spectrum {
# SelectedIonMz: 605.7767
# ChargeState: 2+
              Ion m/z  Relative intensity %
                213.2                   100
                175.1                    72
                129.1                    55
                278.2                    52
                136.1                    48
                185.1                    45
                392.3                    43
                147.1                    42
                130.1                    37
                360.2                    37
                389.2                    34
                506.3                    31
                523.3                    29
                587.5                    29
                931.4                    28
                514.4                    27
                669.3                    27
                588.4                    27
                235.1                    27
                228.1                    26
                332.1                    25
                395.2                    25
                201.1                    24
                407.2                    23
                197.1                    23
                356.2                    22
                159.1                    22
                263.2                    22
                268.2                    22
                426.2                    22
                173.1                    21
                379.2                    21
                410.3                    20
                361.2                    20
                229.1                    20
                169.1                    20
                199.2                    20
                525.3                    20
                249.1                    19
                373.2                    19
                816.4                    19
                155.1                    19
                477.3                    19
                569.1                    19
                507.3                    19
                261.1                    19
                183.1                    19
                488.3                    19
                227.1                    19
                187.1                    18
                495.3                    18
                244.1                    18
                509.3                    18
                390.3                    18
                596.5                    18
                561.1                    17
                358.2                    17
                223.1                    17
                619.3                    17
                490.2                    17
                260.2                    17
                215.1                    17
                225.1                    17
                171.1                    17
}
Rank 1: (-17.03)-QAPDFYVEMK
ID confidence: firm, 99%
Mass error: +1.0 ppm | Cleavages seen: 8 of 9 | Taxon: Mus musculus | Neutral mass: 1209.539 Da
Fragment annotation: {"y(1)-H2O": 129.1, "y(2)": 278.2, "Imm-Y": 136.1, "y(1)": 147.1, "y(3)-H2O": 389.2, "y(4)": 506.3, "y(7)": 931.4, "y(5)": 669.3, "b(4)": 395.2, "y(3)": 407.2, "b(3)-NH3": 263.2, "y(6)": 816.4, "a(2)": 155.1, "y(2)-NH3": 261.1, "b(2)": 183.1}

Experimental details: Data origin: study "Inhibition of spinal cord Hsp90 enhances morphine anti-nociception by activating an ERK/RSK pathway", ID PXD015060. The sample analysed here came from Mus musculus. Experimental condition: material: spinal cord lysate; extract: SDS-PAGE gel slice, in-gel trypsin digest. The experiment used Orbitrap Fusion Lumos as its mass spectrometer. Low-resolution MS/MS; allow 0.5 m/z on fragment masses.